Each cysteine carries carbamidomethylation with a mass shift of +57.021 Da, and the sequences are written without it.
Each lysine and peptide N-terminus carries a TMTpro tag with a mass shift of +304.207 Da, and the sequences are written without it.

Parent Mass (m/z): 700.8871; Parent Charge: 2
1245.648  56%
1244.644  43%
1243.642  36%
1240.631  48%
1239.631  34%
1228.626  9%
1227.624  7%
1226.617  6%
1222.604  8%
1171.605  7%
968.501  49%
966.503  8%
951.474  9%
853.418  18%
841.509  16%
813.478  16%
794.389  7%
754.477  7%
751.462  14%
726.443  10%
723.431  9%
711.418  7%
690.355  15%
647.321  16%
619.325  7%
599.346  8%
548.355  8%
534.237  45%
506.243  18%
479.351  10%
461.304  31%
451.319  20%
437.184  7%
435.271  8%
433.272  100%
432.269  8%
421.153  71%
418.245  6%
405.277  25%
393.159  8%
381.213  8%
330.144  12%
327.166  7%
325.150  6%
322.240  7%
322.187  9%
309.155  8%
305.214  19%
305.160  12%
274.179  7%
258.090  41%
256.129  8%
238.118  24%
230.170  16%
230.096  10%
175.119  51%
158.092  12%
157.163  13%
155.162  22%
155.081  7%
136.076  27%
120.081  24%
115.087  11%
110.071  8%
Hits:
- QPCYILFR, 99%
Formula: C59[13C]7H102N14[15N]2O15S | Precursor mass error: -0.7 ppm | Bond coverage: 6 of 7 | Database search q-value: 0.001 | Species: Homo sapiens | Precursor neutral mass: 1399.760 Da | Stretches of unproven order: P2-C3
Fragment ions:
1245.648  56% = ?
1244.644  43% = ?
1243.642  36% = ?
1240.631  48% = ?
1239.631  34% = ?
1228.626  9% = ?
1227.624  7% = ?
1226.617  6% = ?
1222.604  8% = ?
1171.605  7% = ?
968.501  49% = y7
966.503  8% = b5
951.474  9% = y7-NH3
853.418  18% = b4
841.509  16% = ?
813.478  16% = ?
794.389  7% = int. PCYILF
754.477  7% = ?
751.462  14% = ?
726.443  10% = ?
723.431  9% = ?
711.418  7% = y5
690.355  15% = b3
647.321  16% = int. PCYIL
619.325  7% = ?
599.346  8% = ?
548.355  8% = y4
534.237  45% = int. PCYI
506.243  18% = ?
479.351  10% = ?
461.304  31% = ?
451.319  20% = ?
437.184  7% = int. CYI
435.271  8% = y3
433.272  100% = b1
432.269  8% = ?
421.153  71% = int. PCY
418.245  6% = y3-NH3
405.277  25% = a1
393.159  8% = ?
381.213  8% = ?
330.144  12% = ?
327.166  7% = ?
325.150  6% = ?
322.240  7% = ?
322.187  9% = y2
309.155  8% = ?
305.214  19% = cleaved tag
305.160  12% = y2-NH3
274.179  7% = ?
258.090  41% = ?
256.129  8% = ?
238.118  24% = ?
230.170  16% = ?
230.096  10% = ?
175.119  51% = y1
158.092  12% = y1-NH3
157.163  13% = ?
155.162  22% = ?
155.081  7% = ?
136.076  27% = imm. Y
120.081  24% = imm. F
115.087  11% = ?
110.071  8% = ?

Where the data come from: Sample organism: Homo sapiens. Experimental condition: strain: PC3; fraction: 17. Enzyme: trypsin. MS/MS on Q Exactive, fragmentation by HCD.